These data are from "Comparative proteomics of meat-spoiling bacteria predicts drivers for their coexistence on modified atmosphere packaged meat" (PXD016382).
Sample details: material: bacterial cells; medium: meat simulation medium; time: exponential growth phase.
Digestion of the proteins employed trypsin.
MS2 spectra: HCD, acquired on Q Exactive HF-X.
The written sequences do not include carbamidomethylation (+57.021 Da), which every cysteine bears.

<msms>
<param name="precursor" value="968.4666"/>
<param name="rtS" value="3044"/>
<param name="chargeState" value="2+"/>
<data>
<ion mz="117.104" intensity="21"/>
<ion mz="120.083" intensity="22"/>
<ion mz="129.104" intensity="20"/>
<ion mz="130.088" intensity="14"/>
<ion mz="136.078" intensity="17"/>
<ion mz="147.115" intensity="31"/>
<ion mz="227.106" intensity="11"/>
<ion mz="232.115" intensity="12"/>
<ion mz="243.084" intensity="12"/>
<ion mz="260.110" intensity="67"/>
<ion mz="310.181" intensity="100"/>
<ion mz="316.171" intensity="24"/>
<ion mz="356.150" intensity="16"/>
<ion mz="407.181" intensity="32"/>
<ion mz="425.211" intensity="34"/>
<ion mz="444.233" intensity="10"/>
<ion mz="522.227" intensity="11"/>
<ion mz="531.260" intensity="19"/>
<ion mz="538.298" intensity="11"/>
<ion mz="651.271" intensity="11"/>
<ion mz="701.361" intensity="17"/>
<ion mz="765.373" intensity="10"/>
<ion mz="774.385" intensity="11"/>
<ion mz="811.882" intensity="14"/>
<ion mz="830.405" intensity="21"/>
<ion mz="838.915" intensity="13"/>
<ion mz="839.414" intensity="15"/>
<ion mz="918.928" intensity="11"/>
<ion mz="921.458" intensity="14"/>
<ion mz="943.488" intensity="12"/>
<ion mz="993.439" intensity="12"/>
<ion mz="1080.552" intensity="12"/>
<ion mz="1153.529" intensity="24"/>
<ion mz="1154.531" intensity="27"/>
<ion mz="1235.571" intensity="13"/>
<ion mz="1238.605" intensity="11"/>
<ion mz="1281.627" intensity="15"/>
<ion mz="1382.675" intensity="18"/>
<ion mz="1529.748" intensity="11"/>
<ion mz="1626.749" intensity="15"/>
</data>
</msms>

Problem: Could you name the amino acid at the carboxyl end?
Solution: K (lysine).

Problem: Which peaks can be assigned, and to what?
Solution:
mz,ion
147.115,y1
310.181,y2
425.211,y3
538.298,y4
701.361,y5
830.405,y6
943.488,y7
1080.552,y8
1281.627,y10
1382.675,y11
1529.748,y12
765.373,y12^2
838.915,y13^2
918.928,y14^2
260.110,b2
407.181,b3
993.439,b8
1235.571,b10
1626.749,b13
129.104,y1-H2O
130.088,y1-NH3
232.115,a2
120.083,immonium F
136.078,immonium Y
839.414,y13^2 isotope

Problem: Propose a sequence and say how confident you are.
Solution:
* VCFFTSNHIEYIDYK (confidence 99%)

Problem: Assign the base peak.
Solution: The ion y2 accounts for m/z 310.181: the last 2 residues (YK), charge 1+.

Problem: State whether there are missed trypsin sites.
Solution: No missed sites.